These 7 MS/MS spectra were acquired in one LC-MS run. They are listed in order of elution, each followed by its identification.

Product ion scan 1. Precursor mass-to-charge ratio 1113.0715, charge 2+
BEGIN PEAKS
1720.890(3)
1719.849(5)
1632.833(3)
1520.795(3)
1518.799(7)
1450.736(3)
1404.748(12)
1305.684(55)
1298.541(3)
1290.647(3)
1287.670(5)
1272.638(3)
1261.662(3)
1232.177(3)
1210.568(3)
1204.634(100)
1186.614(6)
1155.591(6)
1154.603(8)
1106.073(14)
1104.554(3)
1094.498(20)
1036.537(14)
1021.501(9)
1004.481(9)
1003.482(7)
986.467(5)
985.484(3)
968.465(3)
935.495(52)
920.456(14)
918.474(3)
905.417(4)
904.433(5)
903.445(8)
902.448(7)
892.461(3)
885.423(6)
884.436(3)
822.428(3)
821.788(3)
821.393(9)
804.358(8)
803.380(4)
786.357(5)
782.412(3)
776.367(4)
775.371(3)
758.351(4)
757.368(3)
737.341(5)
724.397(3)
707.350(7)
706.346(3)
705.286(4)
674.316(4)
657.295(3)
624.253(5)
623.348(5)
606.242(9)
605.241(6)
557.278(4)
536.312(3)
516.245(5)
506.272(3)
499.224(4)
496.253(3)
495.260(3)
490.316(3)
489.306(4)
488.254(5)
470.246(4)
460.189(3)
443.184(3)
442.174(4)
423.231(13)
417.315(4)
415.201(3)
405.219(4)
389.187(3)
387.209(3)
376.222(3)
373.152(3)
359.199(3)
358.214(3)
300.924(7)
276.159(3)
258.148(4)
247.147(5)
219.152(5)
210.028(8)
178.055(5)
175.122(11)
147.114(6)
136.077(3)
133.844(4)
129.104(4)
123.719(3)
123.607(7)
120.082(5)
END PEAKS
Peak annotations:
147.114 y1 +K
276.159 y2 +E
423.231 y3 +F
536.312 y4 +I
623.348 y5 +S
724.397 y6 +T
935.495 y8 +PN
1036.537 y9 +T
1204.634 y11 +PA
1305.684 y12 +T
1404.748 y13 +V
1518.799 y14 +N
1632.833 y15 +N
247.147 b2 +VF
405.219 b4 +GT
506.272 b5 +T
707.350 b7 +SN
821.393 b8 +N
920.456 b9 +V
1021.501 b10 +T
1290.647 b13 +PAT
129.104 y1-H2O
258.148 y2-H2O
918.474 y8-NH3
1186.614 y11-H2O
1287.670 y12-H2O
387.209 b4-H2O
488.254 b5-H2O
803.380 b8-H2O
804.358 b8-NH3
902.448 b9-H2O
1004.481 b10-NH3
1272.638 b13-H2O
219.152 a2
892.461 a9
1104.554 prec-NH3++
415.201 SNNV internal
120.082 immonium F
Candidate peptides:
1. VFGTTSNNVTPATPNTSIFEK - 99%
Formula: C98H153N25O34
Calculated monoisotopic mass: 2224.1012 Da
Mass error: +12.2 ppm
Intensity explained: 58%

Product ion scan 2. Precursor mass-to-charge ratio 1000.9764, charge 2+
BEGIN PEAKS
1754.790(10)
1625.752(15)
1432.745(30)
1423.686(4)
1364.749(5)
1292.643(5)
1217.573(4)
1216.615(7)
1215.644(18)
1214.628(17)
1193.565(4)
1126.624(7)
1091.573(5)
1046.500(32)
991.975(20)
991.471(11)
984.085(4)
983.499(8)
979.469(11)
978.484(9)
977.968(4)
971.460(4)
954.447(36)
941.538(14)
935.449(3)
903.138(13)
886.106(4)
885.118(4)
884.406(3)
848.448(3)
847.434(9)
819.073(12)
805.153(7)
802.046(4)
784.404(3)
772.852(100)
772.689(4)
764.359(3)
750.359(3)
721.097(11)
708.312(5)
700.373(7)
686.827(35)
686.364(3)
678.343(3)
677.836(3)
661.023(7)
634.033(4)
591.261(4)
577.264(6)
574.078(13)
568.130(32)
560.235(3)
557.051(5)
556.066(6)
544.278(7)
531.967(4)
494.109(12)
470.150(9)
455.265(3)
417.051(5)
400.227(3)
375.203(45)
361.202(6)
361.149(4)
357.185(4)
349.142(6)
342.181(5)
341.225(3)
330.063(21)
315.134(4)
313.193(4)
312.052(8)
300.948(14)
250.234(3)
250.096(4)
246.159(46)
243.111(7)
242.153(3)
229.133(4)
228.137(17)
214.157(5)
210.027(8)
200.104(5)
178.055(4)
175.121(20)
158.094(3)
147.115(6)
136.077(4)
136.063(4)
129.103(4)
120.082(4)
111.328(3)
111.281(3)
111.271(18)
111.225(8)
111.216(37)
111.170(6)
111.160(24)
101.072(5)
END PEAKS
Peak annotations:
175.121 y1 +R
246.159 y2 +A
375.203 y3 +E
577.264 y5 +SD
708.312 y6 +M
954.447 y8 +FV
686.827 y11++ +RFD
772.852 y13++ +GD
228.137 b2 +VQ
341.225 b3 +I
784.404 b7
1046.500 b9 +FD
1193.565 b10 +F
1292.643 b11 +V
1423.686 b12 +M
1625.752 b14 +SD
1754.790 b15 +E
158.094 y1-NH3
229.133 y2-NH3
560.235 y5-NH3
991.471 prec-H2O++
101.072 immonium Q
120.082 immonium F
991.975 prec-H2O++ 13C
Candidate peptides:
1. VQIDGDRFDFVMSDEAR via the M+1 peak - 99%
Formula: C85H130N24O30S
Calculated monoisotopic mass: 1998.9105 Da
Intensity explained: 42%
Species: Leuconostoc gelidum

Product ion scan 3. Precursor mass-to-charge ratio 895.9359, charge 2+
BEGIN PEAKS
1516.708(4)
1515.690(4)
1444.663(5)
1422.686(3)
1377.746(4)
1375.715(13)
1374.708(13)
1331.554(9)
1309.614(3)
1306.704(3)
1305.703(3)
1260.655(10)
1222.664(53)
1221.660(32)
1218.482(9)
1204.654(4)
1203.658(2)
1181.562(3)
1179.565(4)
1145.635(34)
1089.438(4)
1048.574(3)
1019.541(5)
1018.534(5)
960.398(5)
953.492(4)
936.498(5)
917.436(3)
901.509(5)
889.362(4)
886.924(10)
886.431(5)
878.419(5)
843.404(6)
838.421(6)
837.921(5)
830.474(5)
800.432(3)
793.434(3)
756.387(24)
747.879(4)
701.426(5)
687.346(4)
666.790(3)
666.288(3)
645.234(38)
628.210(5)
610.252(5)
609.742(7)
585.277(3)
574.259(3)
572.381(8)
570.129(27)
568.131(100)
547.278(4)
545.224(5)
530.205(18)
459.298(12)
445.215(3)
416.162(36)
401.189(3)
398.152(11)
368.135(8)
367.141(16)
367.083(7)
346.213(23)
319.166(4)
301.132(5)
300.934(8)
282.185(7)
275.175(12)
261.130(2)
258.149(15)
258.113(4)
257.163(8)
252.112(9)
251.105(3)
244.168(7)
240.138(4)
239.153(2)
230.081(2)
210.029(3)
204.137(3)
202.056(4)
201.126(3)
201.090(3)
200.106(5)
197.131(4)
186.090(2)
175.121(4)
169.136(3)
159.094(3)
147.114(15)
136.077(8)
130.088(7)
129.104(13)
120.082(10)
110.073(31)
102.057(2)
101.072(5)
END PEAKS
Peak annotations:
147.114 y1 +K
275.175 y2 +Q
346.213 y3 +A
459.298 y4 +L
572.381 y5 +L
701.426 y6 +E
830.474 y7 +E
901.509 y8 +A
1048.574 y9 +F
1145.635 y10 +P
1260.655 y11 +D
1374.708 y12 +N
756.387 y13++ +H
837.921 y14++ +Y
416.162 b3 +DYH
530.205 b4 +N
645.234 b5 +D
889.362 b7 +PF
960.398 b8 +A
1089.438 b9 +E
545.224 b9++
1218.482 b10 +E
609.742 b10++
1331.554 b11 +L
666.288 b11++
1444.663 b12 +L
1515.690 b13 +A
129.104 y1-H2O
130.088 y1-NH3
257.163 y2-H2O
258.149 y2-NH3
747.879 y13-NH3++
398.152 b3-H2O
628.210 b5-NH3
251.105 a2
886.431 prec-H2O++
886.924 prec-NH3++
200.106 AQ internal
201.090 AE internal
230.081 ND internal
252.112 HN internal
301.132 YH internal
367.141 HND internal
445.215 PFAE internal
574.259 PFAEE internal
687.346 PFAEEL internal
101.072 immonium Q
102.057 immonium E
110.073 immonium H
120.082 immonium F
136.077 immonium Y
666.790 b11++ 13C
838.421 y14++ 13C
1375.715 y12 13C
Candidate peptides:
1. DYHNDPFAEELLAQK via the M+1 peak - 99%
Formula: C80H116N20O27
Calculated monoisotopic mass: 1788.8319 Da
Intensity explained: 58%
Species: Leuconostoc gelidum

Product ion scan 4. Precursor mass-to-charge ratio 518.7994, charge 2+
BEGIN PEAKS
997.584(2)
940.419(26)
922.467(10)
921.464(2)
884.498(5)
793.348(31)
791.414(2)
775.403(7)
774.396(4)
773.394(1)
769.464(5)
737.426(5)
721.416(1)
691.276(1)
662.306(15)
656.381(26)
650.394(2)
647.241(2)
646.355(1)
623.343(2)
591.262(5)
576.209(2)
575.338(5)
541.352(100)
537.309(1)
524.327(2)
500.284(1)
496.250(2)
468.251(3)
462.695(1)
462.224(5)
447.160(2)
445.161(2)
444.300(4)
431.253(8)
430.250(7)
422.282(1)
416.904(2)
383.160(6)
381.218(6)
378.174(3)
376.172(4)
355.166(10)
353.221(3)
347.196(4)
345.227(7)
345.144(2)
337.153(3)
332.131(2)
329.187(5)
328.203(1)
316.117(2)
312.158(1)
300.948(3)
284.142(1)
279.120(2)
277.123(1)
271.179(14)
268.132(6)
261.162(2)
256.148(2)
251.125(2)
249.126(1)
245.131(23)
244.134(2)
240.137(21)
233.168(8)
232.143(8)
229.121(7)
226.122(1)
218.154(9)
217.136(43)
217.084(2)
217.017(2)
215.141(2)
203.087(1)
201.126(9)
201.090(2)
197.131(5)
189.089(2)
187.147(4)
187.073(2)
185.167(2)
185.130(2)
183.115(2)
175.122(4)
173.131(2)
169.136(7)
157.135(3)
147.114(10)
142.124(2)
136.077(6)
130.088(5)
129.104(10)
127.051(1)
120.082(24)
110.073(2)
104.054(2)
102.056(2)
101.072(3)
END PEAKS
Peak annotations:
175.122 y1 +R
232.143 y2 +G
345.227 y3 +I
444.300 y4 +V
541.352 y5 +P
271.179 y5++
656.381 y6 +D
769.464 y7 +L
268.132 b3 +D[Dehydrated]GL
381.218 b4 +L
496.250 b5 +D
328.203 y3-NH3
524.327 y5-NH3
127.051 a2
240.137 a3
353.221 a4
468.251 a5
312.158 DPV internal
Candidate peptides:
1. D[Dehydrated]GLLDPVIGR - 85%
2. other - 15%
Formula: C46H77N13O14
Calculated monoisotopic mass: 1035.5713 Da
Mass error: +12.5 ppm
Intensity explained: 33%

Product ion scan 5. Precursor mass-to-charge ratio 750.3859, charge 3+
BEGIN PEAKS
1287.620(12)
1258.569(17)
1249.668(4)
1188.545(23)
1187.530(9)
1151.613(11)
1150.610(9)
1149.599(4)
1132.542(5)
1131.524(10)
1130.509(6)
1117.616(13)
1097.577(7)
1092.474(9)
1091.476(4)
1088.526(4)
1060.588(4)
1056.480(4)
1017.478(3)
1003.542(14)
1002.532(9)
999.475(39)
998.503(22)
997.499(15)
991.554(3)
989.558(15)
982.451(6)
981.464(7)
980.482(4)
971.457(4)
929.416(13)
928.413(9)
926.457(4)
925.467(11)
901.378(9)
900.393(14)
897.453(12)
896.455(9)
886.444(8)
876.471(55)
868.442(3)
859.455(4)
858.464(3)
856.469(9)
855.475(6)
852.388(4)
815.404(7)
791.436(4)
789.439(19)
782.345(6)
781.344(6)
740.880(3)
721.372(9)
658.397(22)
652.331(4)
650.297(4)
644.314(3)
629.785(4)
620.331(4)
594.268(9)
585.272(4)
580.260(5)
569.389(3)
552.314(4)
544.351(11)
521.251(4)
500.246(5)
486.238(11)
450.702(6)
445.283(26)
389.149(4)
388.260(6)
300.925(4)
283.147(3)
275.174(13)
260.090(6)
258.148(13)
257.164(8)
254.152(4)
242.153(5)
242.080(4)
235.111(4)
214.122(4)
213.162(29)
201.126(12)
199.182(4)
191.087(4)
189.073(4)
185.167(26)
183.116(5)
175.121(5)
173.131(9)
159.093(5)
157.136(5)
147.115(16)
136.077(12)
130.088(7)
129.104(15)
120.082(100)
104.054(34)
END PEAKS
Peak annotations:
147.115 y1 +K
275.174 y2 +Q
388.260 y3 +I
445.283 y4 +G
544.351 y5 +V
658.397 y6 +N
789.439 y7 +M
876.471 y8 +S
989.558 y9 +L
1060.588 y10 +A
1117.616 y11 +G
900.393 b8
450.702 b8++
1130.509 b10 +VM
1187.530 b11 +G
594.268 b11++
1258.569 b12 +A
629.785 b12++
852.388 b16++
129.104 y1-H2O
130.088 y1-NH3
257.164 y2-H2O
258.148 y2-NH3
858.464 y8-H2O
652.331 b6-H2O
173.131 LS-CO internal
183.116 LS-H2O internal
189.073 MG internal
201.126 LS internal
214.122 NV internal
242.153 IQ internal
104.054 immonium M
120.082 immonium F
Candidate peptides:
1. FGINHTDDVMGALSMNVGIQK via the M+2 peak - 90%
Formula: C96H155N27O31S2
Calculated monoisotopic mass: 2246.0824 Da
Intensity explained: 48%

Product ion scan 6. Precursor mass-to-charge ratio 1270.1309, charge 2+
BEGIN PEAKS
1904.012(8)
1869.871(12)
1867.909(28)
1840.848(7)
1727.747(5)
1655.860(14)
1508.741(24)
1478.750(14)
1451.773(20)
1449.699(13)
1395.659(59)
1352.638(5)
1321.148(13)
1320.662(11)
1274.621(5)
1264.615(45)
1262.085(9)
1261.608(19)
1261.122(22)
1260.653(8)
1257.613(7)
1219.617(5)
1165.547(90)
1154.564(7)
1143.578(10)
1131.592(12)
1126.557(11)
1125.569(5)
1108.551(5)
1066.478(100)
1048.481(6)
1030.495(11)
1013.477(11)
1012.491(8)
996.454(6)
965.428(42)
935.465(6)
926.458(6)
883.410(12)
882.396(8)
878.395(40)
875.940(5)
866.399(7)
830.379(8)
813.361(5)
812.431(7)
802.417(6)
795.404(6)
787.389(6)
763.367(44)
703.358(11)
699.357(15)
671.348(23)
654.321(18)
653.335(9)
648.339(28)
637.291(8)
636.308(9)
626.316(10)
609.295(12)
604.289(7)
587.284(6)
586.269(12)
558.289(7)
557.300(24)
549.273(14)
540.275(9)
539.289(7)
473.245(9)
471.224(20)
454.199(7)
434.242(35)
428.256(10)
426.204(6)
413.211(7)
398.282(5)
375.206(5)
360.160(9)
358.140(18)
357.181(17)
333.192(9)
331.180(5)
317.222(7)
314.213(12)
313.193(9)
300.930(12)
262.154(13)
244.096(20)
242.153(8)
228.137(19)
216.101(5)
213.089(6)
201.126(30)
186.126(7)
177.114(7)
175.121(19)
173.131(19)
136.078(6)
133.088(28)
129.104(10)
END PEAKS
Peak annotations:
175.121 y1 +R
262.154 y2 +S
333.192 y3 +A
434.242 y4 +T
549.273 y5 +D
648.339 y6 +V
763.367 y7 +D
878.395 y8 +N[Deamidated]
965.428 y9 +S
1066.478 y10 +T
1165.547 y11 +V
1264.615 y12 +V
1395.659 y13 +M
1508.741 y14 +I
1867.909 y17 +PDF
201.126 b2 +TV
314.213 b3 +L
428.256 b4 +N
557.300 b5 +E
671.348 b6 +N
1030.495 b9 +PDF
1143.578 b10 +I
1274.621 b11 +M
539.289 b5-H2O
540.275 b5-NH3
653.335 b6-H2O
654.321 b6-NH3
866.399 b8-NH3
1012.491 b9-H2O
1013.477 b9-NH3
1125.569 b10-H2O
1126.557 b10-NH3
173.131 a2
213.089 PD internal
216.101 NE-CO internal
228.137 LN internal
244.096 NE internal
357.181 LNE internal
358.140 NEN internal
360.160 PDF internal
471.224 LNEN internal
473.245 PDFI internal
604.289 PDFIM internal
703.358 PDFIMV internal
Candidate peptides:
1. TVLNENPDFIMVVTSN[Deamidated]DVDTASR via the M+1 peak - 90%
Formula: C107H172N28O41S
Calculated monoisotopic mass: 2537.1955 Da
Intensity explained: 65%
Species: Leuconostoc gelidum

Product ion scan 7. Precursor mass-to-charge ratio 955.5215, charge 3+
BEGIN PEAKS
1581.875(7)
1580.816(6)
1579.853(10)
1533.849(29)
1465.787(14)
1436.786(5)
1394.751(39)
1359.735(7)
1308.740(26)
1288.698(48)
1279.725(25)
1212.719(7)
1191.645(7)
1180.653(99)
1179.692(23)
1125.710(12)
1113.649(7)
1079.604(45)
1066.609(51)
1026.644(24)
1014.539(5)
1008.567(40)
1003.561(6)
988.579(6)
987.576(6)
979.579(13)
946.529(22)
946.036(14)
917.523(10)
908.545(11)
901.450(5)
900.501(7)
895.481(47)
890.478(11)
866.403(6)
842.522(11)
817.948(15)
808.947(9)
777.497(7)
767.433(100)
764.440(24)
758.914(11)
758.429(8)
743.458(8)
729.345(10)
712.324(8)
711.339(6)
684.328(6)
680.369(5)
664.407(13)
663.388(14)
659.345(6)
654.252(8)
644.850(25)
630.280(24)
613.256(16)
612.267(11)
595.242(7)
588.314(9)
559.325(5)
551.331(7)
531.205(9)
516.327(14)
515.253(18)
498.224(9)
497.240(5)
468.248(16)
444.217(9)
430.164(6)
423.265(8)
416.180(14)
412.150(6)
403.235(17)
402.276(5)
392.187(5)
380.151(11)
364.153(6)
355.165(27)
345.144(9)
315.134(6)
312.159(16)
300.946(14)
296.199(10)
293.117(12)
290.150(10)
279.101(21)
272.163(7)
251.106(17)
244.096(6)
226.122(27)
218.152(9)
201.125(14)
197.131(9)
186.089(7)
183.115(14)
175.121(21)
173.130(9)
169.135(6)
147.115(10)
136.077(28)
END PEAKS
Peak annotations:
147.115 y1 +K
218.152 y2 +A
402.276 y4 +AL
890.478 y8
1003.561 y9 +I
1191.645 y11 +ST
1288.698 y12 +P
644.850 y12++
1359.735 y13 +A
680.369 y13++
272.163 b3 +GLT
917.523 b9
1113.649 b11 +PV
1212.719 b12 +V
201.125 y2-NH3
758.429 y7-NH3
1394.751 y26-H2O++
900.501 b9-NH3
136.077 immonium Y
Candidate peptides:
1. GLTLNYGVVPVVYEAPSTIDEMIALAK via the M+1 peak - 90%
Formula: C131H211N29O40S
Calculated monoisotopic mass: 2862.5089 Da
Intensity explained: 17%
Species: Leuconostoc gelidum

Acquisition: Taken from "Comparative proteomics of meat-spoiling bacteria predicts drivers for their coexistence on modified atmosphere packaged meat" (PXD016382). Recorded for this sample: material: bacterial cells; medium: meat simulation medium; time: exponential growth phase. Enzyme used for proteolysis: trypsin. Spectra from Q Exactive HF-X, fragmentation method HCD.